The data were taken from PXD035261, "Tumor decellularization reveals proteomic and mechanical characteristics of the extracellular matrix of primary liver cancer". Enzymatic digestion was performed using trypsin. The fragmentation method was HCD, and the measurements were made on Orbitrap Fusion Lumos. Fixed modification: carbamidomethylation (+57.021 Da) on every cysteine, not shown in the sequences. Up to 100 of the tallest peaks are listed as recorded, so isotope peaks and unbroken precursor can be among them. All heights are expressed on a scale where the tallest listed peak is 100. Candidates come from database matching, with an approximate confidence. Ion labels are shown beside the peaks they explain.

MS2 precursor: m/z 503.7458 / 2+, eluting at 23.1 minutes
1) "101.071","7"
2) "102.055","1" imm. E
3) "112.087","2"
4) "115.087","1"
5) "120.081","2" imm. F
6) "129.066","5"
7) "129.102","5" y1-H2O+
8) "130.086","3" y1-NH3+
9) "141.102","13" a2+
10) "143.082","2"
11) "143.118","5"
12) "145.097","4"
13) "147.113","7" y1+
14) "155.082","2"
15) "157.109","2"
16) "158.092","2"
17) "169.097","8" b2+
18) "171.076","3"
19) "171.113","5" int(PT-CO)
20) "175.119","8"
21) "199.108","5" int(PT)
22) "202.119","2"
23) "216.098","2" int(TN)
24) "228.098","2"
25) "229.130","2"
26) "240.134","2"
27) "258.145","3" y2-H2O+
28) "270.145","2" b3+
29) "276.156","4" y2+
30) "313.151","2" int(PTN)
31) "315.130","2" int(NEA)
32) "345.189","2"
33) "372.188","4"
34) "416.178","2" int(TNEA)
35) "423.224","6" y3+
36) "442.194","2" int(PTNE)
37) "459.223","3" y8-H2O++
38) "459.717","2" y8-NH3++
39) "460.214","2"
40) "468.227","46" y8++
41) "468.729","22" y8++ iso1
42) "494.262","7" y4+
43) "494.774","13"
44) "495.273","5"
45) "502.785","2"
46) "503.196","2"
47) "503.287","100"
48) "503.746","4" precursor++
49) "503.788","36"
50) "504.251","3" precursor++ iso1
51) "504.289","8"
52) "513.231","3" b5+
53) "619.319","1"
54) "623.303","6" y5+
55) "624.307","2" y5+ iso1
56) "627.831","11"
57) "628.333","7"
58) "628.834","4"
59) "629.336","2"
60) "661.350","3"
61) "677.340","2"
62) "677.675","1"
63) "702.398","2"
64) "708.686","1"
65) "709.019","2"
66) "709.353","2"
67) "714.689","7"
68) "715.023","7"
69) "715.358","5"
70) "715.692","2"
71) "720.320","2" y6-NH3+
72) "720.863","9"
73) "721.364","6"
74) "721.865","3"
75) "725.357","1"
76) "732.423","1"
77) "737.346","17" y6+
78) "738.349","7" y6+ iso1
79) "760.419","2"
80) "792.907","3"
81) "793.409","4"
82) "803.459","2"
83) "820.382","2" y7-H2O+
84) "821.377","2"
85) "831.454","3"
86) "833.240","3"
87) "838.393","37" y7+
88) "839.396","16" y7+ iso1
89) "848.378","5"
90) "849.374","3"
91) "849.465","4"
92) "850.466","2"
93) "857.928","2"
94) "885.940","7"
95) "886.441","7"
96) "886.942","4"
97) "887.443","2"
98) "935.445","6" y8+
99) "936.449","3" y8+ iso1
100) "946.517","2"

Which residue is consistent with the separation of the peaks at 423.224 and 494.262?
That is a gap of 71.038, so it matches alanine (A) (residue mass 71.037).

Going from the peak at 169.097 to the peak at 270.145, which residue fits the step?
A residue mass of 101.048, that of threonine (T), matches the observed gap of 101.048.

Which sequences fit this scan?
APTNEAFEK [99%]

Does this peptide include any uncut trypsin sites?
It has none.

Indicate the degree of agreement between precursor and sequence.
Theoretical m/z = 503.7456, thus error = +0.3 ppm.

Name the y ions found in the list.
y1, y2, y3, y4, y5, y6, y7 and y8.